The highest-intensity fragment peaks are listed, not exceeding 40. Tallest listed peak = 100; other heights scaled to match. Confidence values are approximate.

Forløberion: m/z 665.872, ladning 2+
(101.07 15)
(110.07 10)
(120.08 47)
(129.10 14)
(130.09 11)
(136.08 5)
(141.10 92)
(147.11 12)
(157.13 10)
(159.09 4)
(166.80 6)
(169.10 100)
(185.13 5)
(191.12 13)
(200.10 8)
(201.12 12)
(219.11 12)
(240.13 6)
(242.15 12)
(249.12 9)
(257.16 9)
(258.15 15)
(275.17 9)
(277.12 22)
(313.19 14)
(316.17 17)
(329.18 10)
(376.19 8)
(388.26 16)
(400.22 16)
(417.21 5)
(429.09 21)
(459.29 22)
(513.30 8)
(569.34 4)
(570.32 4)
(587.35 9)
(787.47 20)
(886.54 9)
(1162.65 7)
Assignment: PAFEVSLQALQK
Match probability: 99%
Intensity explained: 89%
Backbone bonds with an ion: 9 of 11
Precursor neutral mass: 1329.729 Da
Order not fixed by the main ion series: P1-A2, S6-L7
Peaks accounted for: 101.07: Imm-Q, 120.08: Imm-F, 129.10: y1-H2O, 130.09: y1-NH3, 141.10: a2, 147.11: y1, 157.13: int. AL-CO, 169.10: b2, 185.13: int. AL, 191.12: int. AF-CO, 200.10: int. QA, 201.12: int. SL, 219.11: int. AF, 242.15: int. LQ, 249.12: int. FE-CO, 257.16: y2-H2O, 258.15: y2-NH3, 275.17: y2, 277.12: int. FE, 313.19: int. LQA, 316.17: b3, 329.18: int. SLQ, 376.19: int. FEV, 388.26: y3, 400.22: int. SLQA, 459.29: y4, 570.32: y5-NH3, 587.35: y5, 787.47: y7, 886.54: y8, 1162.65: y10

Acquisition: Species of origin: Homo sapiens. Recorded for this sample: clinical group: histologically normal; time: adult; material: monocytes; extract: SDS-PAGE gel protein fractionation; method: gel fractionation, LTQ Orbitrap Velos; fraction: 27. The spectra were recorded with HCD fragmentation.